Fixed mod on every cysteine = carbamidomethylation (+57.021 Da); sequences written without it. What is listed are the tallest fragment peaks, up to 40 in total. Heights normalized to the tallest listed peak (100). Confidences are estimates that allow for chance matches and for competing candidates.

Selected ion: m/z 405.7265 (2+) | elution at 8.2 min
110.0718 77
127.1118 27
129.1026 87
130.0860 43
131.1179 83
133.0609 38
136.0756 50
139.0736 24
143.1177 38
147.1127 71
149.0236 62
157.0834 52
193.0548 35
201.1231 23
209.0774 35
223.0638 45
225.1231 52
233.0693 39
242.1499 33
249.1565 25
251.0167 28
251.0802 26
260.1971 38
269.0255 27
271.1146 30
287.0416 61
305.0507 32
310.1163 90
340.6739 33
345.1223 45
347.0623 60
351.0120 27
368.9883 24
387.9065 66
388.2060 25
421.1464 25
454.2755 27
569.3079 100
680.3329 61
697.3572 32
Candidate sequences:
#1 LQDGHIK | almost certain, 99%
Modified residues: none
Theoretical neutral mass: 809.4396 Da
Explained intensity: 41%
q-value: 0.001
Precursor neutral mass: 809.438 Da
Order taken from the database: G4-H5
Peaks accounted for: 110.0718 imm(H); 129.1026 y1-H2O; 130.0860 y1-NH3; 147.1127 y1; 225.1231 b2-NH3; 242.1499 b2; 260.1971 y2; 310.1163 internal DGH; 340.6739 y6-NH3++; 454.2755 y4; 569.3079 y5; 680.3329 y6-NH3; 697.3572 y6

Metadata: Derived from Salmo salar. The digesting enzyme was trypsin. Recorded with HCD fragmentation (instrument: Q Exactive).